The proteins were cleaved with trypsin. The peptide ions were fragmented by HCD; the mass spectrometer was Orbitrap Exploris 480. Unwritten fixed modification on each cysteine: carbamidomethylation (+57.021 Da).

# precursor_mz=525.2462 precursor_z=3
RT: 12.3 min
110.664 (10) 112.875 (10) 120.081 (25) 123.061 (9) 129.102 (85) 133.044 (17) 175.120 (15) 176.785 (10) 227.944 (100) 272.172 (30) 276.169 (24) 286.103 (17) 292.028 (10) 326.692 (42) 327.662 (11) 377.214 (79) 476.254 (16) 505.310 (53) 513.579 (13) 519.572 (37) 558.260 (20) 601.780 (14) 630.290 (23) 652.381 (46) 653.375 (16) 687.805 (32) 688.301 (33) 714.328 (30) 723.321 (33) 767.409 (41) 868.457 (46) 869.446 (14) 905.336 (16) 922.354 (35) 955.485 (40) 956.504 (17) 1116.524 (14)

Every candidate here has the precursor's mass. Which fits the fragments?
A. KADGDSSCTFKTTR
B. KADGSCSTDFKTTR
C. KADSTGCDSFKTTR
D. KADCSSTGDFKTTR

It is B, KADGSCSTDFKTTR. Matches (b and y ions) = 11 for A, 15 for B, 10 for C and 11 for D.

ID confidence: 99%
Explained peaks: y1 (175.120) | y2 (276.169) | y3 (377.214) | y4 (505.310) | y5 (652.381) | y5 2+ (326.692) | y6 (767.409) | y7 (868.457) | y8 (955.485) | y9 2+ (558.260) | y10 2+ (601.780) | y11 2+ (630.290) | y12 2+ (687.805) | y13 2+ (723.321) | b9 (922.354) | y13-H2O 2+ (714.328) | b9-NH3 (905.336) | parent-NH3 3+ (519.572) | imm. F (120.081) | imm. C(cam) (133.044) | y12 2+ iso1 (688.301)